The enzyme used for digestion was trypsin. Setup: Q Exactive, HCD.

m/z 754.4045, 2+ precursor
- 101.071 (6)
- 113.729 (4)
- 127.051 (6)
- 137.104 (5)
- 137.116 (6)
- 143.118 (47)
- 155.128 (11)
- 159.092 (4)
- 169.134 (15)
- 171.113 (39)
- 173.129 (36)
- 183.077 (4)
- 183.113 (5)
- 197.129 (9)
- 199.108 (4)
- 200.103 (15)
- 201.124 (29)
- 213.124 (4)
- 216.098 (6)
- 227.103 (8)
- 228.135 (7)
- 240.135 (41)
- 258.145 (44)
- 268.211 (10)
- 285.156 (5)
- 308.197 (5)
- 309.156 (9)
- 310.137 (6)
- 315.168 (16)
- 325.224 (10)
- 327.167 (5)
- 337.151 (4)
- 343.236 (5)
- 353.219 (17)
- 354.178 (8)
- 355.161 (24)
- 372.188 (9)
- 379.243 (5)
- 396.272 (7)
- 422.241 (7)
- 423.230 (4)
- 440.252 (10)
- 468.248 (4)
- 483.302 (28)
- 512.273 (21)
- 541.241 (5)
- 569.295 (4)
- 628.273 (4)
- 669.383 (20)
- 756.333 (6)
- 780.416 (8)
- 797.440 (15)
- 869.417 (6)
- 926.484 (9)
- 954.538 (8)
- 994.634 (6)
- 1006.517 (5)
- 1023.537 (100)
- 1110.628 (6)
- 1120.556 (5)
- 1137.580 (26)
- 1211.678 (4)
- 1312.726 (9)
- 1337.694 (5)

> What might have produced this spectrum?
GISLNPEQWSQLK[Label:13C(6)15N(2)]
Match confidence: 99%

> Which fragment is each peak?
  101.071 imm Q
  137.116 y1-H2O
  143.118 a2
  155.128 y1
  159.092 imm W
  171.113 b2
  173.129 internal IS-CO
  183.113 internal IS-H2O
  199.108 internal PE-CO
  201.124 internal IS
  216.098 internal SQ
  227.103 internal PE
  228.135 internal LN
  240.135 b3-H2O
  258.145 b3
  268.211 y2
  315.168 internal SLN
  337.151 internal PEQ-H2O
  353.219 b4-H2O
  355.161 internal PEQ
  379.243 y3-NH3
  396.272 y3
  468.248 b5-NH3
  483.302 y4
  512.273 y8++
  541.241 internal PEQW
  569.295 y9++
  628.273 internal PEQWS
  669.383 y5
  756.333 internal PEQWSQ
  780.416 y6-NH3
  797.440 y6
  926.484 y7
  1006.517 y8-NH3
  1023.537 y8
  1120.556 y9-NH3
  1137.580 y9
  1337.694 y11